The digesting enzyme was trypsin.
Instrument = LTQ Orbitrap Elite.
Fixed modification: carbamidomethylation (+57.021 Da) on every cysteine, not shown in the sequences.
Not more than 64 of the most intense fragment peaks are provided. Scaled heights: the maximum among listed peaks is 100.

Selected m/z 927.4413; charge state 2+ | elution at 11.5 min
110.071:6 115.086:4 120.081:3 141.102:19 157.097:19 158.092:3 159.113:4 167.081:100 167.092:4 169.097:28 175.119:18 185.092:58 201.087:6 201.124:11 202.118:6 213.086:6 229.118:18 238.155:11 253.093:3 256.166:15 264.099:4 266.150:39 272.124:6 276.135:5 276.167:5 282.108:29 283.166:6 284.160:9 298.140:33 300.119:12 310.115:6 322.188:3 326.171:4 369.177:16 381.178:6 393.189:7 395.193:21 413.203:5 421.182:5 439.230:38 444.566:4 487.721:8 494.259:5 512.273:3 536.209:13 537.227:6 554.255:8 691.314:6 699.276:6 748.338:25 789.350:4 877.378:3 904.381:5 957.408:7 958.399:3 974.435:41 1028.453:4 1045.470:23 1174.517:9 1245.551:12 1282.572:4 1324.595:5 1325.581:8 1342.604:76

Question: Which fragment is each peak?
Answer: 110.071 is imm H, 141.102 is internal-PA-CO, 157.097 is internal-PS-CO, 158.092 is y1-NH3+, 167.081 is internal-PS-H2O, 169.097 is internal-PA, 175.119 is y1+, 185.092 is internal-PS, 201.087 is internal-AE, 201.124 is a2+, 213.086 is internal-DP, 229.118 is b2+, 253.093 is internal-HD, 266.150 is internal-PSV-H2O, 272.124 is internal-AEA, 276.167 is y2+, 282.108 is internal-DPS-H2O, 284.160 is internal-PSV, 298.140 is internal-PAE, 300.119 is internal-DPS, 310.115 is internal-GHD, 326.171 is b3+, 369.177 is internal-PAEA, 395.193 is b4-H2O+, 413.203 is b4+, 421.182 is internal-PEGH, 439.230 is y3+, 487.721 is y8++, 494.259 is b5-H2O+, 512.273 is b5+, 536.209 is internal-PEGHD, 537.227 is y4-NH3+, 554.255 is y4+, 691.314 is y5+, 699.276 is internal-PEGHDY, 748.338 is y6+, 877.378 is y7+, 957.408 is y8-NH3+, 974.435 is y8+, 1028.453 is y9-NH3+, 1045.470 is y9+, 1174.517 is y10+, 1245.551 is y11+, 1324.595 is y12-H2O+, 1325.581 is y12-NH3+, 1342.604 is y12+

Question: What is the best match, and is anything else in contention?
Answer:
1. LDPSVPAEAPEGHDYTR (confidence 99%)

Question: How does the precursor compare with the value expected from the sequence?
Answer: The theoretical value, m/z 927.4369, yields a relative error of +4.8 ppm.

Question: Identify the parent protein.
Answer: Propionyl-CoA carboxylase alpha chain (CLF_112356, G7YW97, Clonorchis sinensis), residues 556 to 572 (shared; other genes: 1).

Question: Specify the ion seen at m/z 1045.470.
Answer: The ion y9+ accounts for m/z 1045.470: the last 9 residues (APEGHDYTR), charge 1+.